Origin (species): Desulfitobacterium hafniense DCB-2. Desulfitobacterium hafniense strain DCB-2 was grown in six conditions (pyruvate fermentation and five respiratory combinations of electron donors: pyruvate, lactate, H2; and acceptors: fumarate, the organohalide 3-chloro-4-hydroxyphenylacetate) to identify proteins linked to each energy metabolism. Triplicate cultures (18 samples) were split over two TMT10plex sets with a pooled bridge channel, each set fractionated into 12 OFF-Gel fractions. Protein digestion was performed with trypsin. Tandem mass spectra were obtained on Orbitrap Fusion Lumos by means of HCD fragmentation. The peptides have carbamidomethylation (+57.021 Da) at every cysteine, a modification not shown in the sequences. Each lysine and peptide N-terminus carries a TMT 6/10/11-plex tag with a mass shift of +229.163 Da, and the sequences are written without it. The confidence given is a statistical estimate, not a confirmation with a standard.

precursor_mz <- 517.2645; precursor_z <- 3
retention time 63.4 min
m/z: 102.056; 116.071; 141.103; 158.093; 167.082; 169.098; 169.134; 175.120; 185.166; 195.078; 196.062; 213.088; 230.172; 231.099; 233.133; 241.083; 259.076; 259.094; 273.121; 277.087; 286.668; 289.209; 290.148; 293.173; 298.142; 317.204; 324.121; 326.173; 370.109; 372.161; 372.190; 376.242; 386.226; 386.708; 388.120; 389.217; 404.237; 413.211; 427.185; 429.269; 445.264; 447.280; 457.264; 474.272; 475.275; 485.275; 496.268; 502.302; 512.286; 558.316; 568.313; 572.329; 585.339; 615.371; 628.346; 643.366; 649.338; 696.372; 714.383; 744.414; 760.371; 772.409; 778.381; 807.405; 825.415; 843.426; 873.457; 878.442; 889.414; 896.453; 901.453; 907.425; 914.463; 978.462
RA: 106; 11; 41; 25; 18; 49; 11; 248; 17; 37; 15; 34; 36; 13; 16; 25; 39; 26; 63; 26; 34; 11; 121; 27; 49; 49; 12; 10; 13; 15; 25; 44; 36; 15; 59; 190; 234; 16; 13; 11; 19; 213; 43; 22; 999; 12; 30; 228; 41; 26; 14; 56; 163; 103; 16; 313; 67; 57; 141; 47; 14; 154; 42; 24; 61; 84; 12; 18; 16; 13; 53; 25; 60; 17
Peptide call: SSAPAEEM[Oxidation]LVDR
Chance of being right: 99%
Molecular formula: C61[13C]4H109N16[15N]O24S
Monoisotopic mass: 1548.7657 Da
Explained intensity: 86%
Backbone bonds with an ion: 11 of 11
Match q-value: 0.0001
Protein's organism: Desulfitobacterium hafniense
Observed mass: 1548.772 Da
Residues the ladder does not order: none
Annotated peaks:
102.056: immonium E
141.103: internal AP-CO
158.093: y1-NH3
169.098: internal AP
175.120: y1
230.172: intact tag
231.099: internal EE-CO
241.083: internal EE-H2O
259.076: internal EM[Oxidation]-H2O
259.094: internal EE
273.121: y2-NH3
277.087: internal EM[Oxidation]
289.209: a1
290.148: y2
298.142: internal PAE
317.204: b1
372.190: y3-NH3
376.242: a2
386.226: b2-H2O
389.217: y3
404.237: b2
427.185: internal PAEE
447.280: a3
457.264: b3-H2O
475.275: b3
485.275: y4-NH3
502.302: y4
572.329: b4
585.339: y5-CH4SO
615.371: a5
643.366: b5
649.338: y5
714.383: y6-CH4SO
744.414: a6
760.371: y6-H2O
772.409: b6
778.381: y6
843.426: y7-CH4SO
873.457: a7
889.414: y7-H2O
901.453: b7
907.425: y7
914.463: y8-CH4SO
978.462: y8